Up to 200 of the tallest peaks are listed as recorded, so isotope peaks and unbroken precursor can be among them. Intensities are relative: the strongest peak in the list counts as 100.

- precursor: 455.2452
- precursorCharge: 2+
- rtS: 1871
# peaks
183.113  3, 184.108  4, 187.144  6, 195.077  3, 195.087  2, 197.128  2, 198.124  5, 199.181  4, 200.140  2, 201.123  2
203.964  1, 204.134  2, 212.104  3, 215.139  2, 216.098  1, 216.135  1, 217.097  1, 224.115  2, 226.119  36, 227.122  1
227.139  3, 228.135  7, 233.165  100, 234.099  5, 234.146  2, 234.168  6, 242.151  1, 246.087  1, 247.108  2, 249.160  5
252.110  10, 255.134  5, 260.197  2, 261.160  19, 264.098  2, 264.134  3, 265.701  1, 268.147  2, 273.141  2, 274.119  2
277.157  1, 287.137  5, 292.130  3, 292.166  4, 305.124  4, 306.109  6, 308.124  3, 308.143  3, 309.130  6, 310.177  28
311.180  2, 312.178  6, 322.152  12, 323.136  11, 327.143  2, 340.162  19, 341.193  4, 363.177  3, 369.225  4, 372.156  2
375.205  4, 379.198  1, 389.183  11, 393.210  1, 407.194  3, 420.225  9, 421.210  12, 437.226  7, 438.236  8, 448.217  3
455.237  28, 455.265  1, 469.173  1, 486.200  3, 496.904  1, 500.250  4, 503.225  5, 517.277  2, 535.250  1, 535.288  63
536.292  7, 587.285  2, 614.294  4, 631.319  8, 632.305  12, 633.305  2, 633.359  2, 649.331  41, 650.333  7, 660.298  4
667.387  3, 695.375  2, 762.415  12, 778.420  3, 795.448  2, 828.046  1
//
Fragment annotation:
184.108 internal NP-CO
198.124 internal PQ-CO
200.140 internal LN-CO
212.104 internal NP
226.119 internal PQ
227.122 internal PQ iso1
228.135 internal LN
233.165 a(2)+
234.168 a(2)+ iso1
261.160 b(2)+
264.134 internal QY-CO
268.147 y(4)++
292.130 internal QY
292.166 y(2)-H2O+
310.177 y(2)+
311.180 y(2)+ iso1
340.162 internal NPQ
375.205 b(3)+
389.183 internal PQY
420.225 y(3)-H2O+
421.210 y(3)-NH3+
438.236 y(3)+
503.225 internal NPQY
517.277 y(4)-H2O+
535.288 y(4)+
536.292 y(4)+ iso1
632.305 y(5)-NH3+
633.305 y(5)-NH3+ iso1
649.331 y(5)+
650.333 y(5)+ iso1
762.415 y(6)+
Candidate peptides:
* FLNPQYK | almost certain
Mods: none
Molecular formula: C44H64N10O11
Calculated mass: 908.4756 Da
Mass error: +0.3 ppm
Matched intensity: 65%
Protein match: Membrane-bound lytic murein transglycosylase, putative (CT0979, Q8KDR6)
Protein positions: 363-369
Taxon: Chlorobaculum tepidum
Neutral mass: 908.476 Da
Order not fixed by the main ion series: Y6-K7

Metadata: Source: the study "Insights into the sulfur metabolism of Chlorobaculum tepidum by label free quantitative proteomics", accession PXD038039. The sample analysed here came from Chlorobaculum tepidum TLS. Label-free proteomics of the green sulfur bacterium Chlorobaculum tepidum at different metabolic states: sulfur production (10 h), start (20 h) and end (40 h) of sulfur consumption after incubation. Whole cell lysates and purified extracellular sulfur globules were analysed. Sample details: material: extracellular sulfur globules; time: 40 hours post incubation. The enzyme used for digestion was trypsin. Peptides were fragmented with HCD.